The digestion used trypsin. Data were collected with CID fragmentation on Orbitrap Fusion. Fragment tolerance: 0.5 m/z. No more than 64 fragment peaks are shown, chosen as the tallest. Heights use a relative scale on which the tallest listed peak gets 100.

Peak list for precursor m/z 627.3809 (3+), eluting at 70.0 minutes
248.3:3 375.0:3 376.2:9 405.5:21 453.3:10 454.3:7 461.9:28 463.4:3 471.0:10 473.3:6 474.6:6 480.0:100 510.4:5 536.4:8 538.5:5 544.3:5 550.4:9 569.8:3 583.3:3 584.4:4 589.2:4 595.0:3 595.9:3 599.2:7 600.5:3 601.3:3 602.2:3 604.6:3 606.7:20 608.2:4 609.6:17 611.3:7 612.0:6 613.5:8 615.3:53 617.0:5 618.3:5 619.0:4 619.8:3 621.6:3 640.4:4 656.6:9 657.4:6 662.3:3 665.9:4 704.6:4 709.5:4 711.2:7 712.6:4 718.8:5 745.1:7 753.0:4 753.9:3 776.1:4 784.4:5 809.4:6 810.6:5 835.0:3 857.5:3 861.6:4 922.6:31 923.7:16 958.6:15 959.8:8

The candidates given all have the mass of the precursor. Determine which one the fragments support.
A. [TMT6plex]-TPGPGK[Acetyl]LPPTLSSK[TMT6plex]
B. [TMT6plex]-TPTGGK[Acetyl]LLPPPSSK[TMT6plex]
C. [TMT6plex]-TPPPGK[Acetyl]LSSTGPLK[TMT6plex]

Candidate A, [TMT6plex]-TPGPGK[Acetyl]LPPTLSSK[TMT6plex].

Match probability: 0.99
Annotated peaks: y7(2+) at 480.0; b7 at 922.6; b7(2+) at 461.9; b6(2+) at 405.5; b10(2+) at 609.6; b7+i at 923.7; y7 at 958.6; y7-H2O(2+) at 471.0; b7-NH3(2+) or b7-H2O(2+) at 453.3; y3 at 550.4; y1 at 376.2; y7+i at 959.8; y8(2+) at 536.4; b6 at 809.4; b13(2+) at 753.0; b11(2+) at 665.9; y6 at 861.6; y2 at 463.4